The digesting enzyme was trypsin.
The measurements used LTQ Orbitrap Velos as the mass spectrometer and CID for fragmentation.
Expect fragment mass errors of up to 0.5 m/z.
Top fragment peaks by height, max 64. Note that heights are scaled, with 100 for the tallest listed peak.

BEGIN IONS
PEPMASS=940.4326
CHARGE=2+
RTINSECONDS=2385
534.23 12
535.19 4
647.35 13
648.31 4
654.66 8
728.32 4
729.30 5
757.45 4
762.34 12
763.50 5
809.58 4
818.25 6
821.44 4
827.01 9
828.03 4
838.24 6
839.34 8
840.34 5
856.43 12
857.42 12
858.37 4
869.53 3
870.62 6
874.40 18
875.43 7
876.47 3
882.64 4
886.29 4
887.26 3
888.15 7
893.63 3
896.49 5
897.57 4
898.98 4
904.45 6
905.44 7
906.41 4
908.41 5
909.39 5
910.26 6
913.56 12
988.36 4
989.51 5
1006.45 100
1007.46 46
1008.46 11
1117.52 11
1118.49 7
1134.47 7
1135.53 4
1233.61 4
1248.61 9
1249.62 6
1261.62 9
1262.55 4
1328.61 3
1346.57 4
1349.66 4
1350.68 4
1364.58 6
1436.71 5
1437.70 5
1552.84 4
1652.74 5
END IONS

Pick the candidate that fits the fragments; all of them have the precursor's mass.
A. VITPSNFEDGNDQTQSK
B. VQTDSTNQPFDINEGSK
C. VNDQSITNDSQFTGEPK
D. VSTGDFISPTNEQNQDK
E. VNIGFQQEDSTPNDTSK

Answer: B, VQTDSTNQPFDINEGSK.

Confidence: 0.99
Interpreted peaks: 1006.45 y9, 1007.46 y9 iso1, 874.40 b8, 647.35 y6, 534.23 y5, 856.43 b8-18, 762.34 y7, 1117.52 y10-17, 1248.61 y11, 827.01 y15^2, 1118.49 b10, 1134.47 y10, 875.43 b8 iso1, 1249.62 y11 iso1, 1652.74 y15, 1436.71 y13, 729.30 b7-17, 989.51 y9-17, 1437.70 y13 iso1, 763.50 y7 iso1, 1346.57 b12, 988.36 y9-18, 1349.66 y12, 1233.61 b11, 1350.68 y12 iso1, 728.32 b7-18, 1135.53 y10 iso1, 648.31 y6 iso1, 535.19 y5 iso1, 1328.61 b12-18